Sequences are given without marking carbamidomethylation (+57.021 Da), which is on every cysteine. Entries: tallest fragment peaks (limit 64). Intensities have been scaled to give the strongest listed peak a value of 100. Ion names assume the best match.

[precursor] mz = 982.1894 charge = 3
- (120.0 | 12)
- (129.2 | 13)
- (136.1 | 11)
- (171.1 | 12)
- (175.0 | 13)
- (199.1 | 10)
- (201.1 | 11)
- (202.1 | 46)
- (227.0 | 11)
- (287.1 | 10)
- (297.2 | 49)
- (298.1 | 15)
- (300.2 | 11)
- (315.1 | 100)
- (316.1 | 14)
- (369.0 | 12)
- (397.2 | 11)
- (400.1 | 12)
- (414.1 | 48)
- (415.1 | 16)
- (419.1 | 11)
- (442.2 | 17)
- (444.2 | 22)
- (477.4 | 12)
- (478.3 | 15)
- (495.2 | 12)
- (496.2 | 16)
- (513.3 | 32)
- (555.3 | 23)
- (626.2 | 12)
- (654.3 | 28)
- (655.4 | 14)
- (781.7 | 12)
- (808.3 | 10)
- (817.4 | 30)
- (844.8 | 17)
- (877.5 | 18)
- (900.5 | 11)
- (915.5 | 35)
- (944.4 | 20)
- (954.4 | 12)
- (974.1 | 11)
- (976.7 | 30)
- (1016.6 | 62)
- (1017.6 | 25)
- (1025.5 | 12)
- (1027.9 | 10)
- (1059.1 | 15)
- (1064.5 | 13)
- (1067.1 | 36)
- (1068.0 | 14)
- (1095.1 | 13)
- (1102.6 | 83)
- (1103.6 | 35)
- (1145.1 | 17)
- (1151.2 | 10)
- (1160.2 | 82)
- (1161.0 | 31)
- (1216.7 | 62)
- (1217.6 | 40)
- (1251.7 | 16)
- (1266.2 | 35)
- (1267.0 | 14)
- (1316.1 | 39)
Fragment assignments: b3 (315.1), y18^2+ (1102.6), y19^2+ (1160.2), y20^2+ (1216.7), y16^2+ (1016.6), b3-18 (297.2), b4 (414.1), b2 (202.1), y22^2+ (1316.1), y17^2+ (1067.1), y21^2+ (1266.2), y23^3+ (915.5), b5 (513.3), y7 (817.4), y6 (654.3), y5 (555.3), y24^3+ (944.4), y22^3+ (877.5), y4 (442.2), b4 isotope (415.1), y6 isotope (655.4), y1 (175.0), b18^2+ (1064.5), b5-18 (495.2), y9 (1025.5), y8 (954.4), imm F (120.0), b4-17 (397.2), imm Y (136.1), y19-18^2+ (1151.2), a3 (287.1)
Proposed sequence: NSIVVIDATPFRQWYEAHYVLPLGR
Match confidence: 0.99
Monoisotopic mass: 2943.5395 Da
Precursor mass error: +2.3 ppm
Matched intensity: 65%
Protein: Small ribosomal subunit protein eS8 (RpS8, Q8MLY8)
Neutral mass: 2943.546 Da
Order not shown by the fragments: P10-E16, P22-G24

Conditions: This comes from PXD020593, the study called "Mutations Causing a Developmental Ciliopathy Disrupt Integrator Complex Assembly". Organisms in this study: Drosophila melanogaster and Homo sapiens. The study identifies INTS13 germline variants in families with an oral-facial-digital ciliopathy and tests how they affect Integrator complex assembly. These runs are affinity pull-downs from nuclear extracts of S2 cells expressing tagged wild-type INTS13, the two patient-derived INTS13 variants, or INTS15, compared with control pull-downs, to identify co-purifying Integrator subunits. Nuclear extracts, anti-FLAG agarose immunoprecipitation, S-Trap digestion with trypsin; nanoLC-MS/MS on C18 PepMap column, Orbitrap Fusion, positive mode top-speed DDA with ion-trap CID MS/MS, label free. Sample details: strain: S2. The peptides come from proteins digested with trypsin. The instrument was Orbitrap Fusion. Expect fragment mass errors of up to 0.5 m/z.